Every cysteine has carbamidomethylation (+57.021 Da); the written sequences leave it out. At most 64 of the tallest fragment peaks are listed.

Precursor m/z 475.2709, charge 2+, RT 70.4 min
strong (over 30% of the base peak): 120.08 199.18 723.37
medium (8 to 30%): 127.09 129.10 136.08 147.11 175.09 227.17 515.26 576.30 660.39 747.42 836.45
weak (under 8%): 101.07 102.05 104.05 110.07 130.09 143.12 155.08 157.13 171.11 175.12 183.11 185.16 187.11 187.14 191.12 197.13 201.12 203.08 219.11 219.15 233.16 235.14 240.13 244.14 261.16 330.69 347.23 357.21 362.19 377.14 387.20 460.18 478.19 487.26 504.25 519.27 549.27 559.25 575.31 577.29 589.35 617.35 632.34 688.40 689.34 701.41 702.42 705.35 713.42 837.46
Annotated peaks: 120.08 [immonium F], 129.10 [y1-H2O], 130.09 [y1-NH3], 147.11 [y1], 183.11 [int(TV-H2O)], 199.18 [a2], 201.12 [int(TV)], 227.17 [b2], 233.16 [int(IF-CO)], 261.16 [int(IF)], 347.23 [y3], 362.19 [y7²⁺], 377.14 [int(FGGD)], 519.27 [y5], 576.30 [y6], 705.35 [y7-H2O], 723.37 [y7], 836.45 [y8]
Call: LIFGGDTVK
Match probability: 0.99
Monoisotopic mass: 948.5280 Da
Error: -0.8 ppm
Share of listed intensity explained: 61%
Cleavages seen: 6 of 8

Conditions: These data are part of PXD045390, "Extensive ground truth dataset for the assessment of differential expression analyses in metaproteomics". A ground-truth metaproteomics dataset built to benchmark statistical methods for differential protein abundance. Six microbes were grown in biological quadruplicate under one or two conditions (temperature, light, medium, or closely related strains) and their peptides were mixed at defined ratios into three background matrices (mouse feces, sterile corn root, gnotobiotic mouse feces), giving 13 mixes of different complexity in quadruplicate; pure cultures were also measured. Protein cleavage by trypsin. Fragmentation was carried out by HCD, with Orbitrap Exploris 480 as the instrument.